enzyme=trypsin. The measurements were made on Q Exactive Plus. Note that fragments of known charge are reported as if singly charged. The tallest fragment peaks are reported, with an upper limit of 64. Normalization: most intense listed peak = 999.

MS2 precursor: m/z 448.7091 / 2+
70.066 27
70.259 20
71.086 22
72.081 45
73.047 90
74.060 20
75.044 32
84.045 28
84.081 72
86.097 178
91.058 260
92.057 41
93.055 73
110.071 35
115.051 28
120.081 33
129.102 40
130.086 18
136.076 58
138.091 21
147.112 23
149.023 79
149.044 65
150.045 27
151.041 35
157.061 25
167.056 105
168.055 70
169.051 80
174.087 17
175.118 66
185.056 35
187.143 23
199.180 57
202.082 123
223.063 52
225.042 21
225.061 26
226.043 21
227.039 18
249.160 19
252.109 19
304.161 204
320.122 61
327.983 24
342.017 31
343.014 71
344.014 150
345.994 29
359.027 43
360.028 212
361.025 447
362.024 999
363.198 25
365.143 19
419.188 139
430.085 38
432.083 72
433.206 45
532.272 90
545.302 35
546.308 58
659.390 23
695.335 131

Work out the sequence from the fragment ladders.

With a charge of 2+, the precursor at m/z 448.7091 amounts to 895.404 Da as a neutral molecule.

y series, read from the C-terminus, starting from water plus a proton (19.018):
y1 175.118: +156.100 = R
y2 304.161: +129.043 = E
y3 419.188: +115.027 = D
y4 532.272: +113.084 = L/I
y5 695.335: +163.063 = Y
Gap from the last y ion to MH+: 201.08 = possibly N + S (order not shown)

Reading the b ions from the N-terminus, with a proton (1.007) as the start:
b2 202.082: +201.075 = possibly N + S (order not shown)
b3 365.143: +163.061 = Y

These singly charged ions give only part of the sequence: (201.075 Da)YLDER. Each L may be isoleucine.

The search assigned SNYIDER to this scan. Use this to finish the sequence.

The gap of 201.075 is SN, calculated 201.075.
Calculated mass 895.404 Da; observed 895.404 Da.

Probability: 99%
Explained peaks:
y2+: 304.161
immonium L/I: 86.097
y3+: 419.188
y5+: 695.335
b2+: 202.082
y4+: 532.272
y1+: 175.118
immonium Y: 136.076
b2-NH3+: 185.056
immonium E-H2O: 84.045
b3+: 365.143
a2+: 174.087